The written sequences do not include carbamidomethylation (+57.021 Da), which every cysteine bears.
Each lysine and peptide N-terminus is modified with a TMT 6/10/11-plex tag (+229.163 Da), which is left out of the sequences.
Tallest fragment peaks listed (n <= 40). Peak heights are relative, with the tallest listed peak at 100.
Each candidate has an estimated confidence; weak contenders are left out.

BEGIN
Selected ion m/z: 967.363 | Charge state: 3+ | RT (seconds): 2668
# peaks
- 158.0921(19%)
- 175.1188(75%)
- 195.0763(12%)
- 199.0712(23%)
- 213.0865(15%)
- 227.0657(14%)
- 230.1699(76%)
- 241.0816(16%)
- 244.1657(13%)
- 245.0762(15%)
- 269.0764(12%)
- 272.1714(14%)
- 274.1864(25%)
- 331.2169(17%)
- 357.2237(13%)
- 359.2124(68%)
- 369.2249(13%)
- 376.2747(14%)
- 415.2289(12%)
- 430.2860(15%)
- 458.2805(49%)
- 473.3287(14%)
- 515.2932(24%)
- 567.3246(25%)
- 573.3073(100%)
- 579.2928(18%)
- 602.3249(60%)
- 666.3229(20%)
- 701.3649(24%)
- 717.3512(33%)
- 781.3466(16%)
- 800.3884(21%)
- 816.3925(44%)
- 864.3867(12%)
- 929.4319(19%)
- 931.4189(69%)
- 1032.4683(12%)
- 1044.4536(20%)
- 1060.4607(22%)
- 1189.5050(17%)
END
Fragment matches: y1 +R at 175.1188, y2 +V at 274.1864, y5 +GTM[Oxidation] at 579.2928, y6 +S at 666.3229, y7 +D at 781.3466, b1 +E at 359.2124, b2 +V at 458.2805, b3 +D at 573.3073, b4 +Q at 701.3649, b5 +D at 816.3925, b6 +D at 931.4189, b7 +E at 1060.4607, b8 +E at 1189.5050, y1-NH3 at 158.0921, y3-CH4SO at 357.2237, y5-CH4SO at 515.2932, y6-CH4SO at 602.3249, y7-CH4SO at 717.3512, y8-CH4SO at 864.3867, a1 at 331.2169, a2 at 430.2860, a7 at 1032.4683, int DE-H2O at 227.0657, int DE at 245.0762, cleaved tag at 230.1699
Putative peptide: EVDQDDEENS[Phospho]EEDEM[Oxidation]DSGTM[Oxidation]VR, almost certain, 98%
Mods: phosphorylation on S10, oxidation on M15 and oxidation on M20
Elemental formula: C105[13C]4H172N28[15N]O57PS2
Share of listed intensity explained: 78%
Cleavages seen: 13 of 21
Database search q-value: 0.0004
Source protein: Serine/threonine-protein kinase 4 (STK4, Q13043)
Residues: 311-332
Measured neutral mass: 2899.067 Da
Order not shown by the fragments: N9-M15, G18-M20

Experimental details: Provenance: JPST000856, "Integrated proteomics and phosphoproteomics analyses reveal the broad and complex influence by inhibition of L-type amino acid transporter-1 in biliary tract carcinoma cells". The sample was sourced from Homo sapiens. Experimental condition: strain: KKU-100; material: biliary tract cancer cells; extract: IMAC phosphopeptide enrichment. enzyme=trypsin. The instrument in this experiment was Q Exactive.